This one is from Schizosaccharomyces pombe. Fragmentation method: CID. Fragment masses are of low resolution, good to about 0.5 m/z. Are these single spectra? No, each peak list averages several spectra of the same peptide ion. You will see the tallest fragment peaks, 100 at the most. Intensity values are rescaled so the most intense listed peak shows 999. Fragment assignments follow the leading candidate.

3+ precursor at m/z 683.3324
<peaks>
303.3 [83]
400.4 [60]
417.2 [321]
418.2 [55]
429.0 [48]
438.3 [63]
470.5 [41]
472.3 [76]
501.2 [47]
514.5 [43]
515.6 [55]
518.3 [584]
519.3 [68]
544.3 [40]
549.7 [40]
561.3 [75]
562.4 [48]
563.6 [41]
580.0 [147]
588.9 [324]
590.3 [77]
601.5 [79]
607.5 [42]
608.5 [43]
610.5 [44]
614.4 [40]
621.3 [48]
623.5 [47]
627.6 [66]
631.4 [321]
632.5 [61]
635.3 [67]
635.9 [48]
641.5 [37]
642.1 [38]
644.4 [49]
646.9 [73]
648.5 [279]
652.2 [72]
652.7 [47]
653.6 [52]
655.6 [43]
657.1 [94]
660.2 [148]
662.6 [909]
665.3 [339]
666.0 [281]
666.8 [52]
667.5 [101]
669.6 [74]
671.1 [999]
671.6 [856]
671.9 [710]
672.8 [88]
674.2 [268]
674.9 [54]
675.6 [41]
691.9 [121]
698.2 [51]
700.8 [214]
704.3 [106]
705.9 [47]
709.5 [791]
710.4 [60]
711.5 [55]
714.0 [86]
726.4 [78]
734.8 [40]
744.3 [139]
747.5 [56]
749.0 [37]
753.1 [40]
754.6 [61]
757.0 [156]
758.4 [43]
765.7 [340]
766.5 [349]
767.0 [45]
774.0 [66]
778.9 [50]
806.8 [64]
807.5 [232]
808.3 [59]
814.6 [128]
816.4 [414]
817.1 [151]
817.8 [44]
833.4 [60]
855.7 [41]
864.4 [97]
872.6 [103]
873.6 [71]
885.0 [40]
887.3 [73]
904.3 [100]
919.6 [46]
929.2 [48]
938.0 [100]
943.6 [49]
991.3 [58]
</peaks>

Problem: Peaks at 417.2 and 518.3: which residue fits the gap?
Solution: The gap is 101.1, which matches threonine (T), residue mass 101.0.

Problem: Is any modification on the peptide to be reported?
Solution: The answer is yes: oxidation on M3.

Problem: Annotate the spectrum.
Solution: y2+ +QR at 303.3 | y3+ +N at 417.2 | y4+ +T at 518.3 | y5+ +L at 631.4 | y6+ +L at 744.3 | y7+ +Q at 872.6 | y8+ +A at 943.6 | b6+ at 704.3 | b7+ +E at 833.4 | b8+ +A at 904.3 | b11++ +SNA at 588.9 | b13++ +QL at 709.5 | b14++ +L at 765.7 | b15++ +T at 816.4 | b11-H2O++ at 580.0 | b14-H2O++ at 757.0 | b15-H2O++ at 807.5 | b16-H2O++ at 864.4 | y3+ isotope at 418.2 | y4+ isotope at 519.3 | y5+ isotope at 632.5

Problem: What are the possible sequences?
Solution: QQM(+15.99)SNVEASNAQLLTNQR
Confidence: very high
Also possible: none found

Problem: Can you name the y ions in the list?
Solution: y2, y3, y4, y5, y6, y7 and y8.

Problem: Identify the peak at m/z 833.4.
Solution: The peak at m/z 833.4 is b7+: the first 7 residues (QQMSNVE), charge 1+.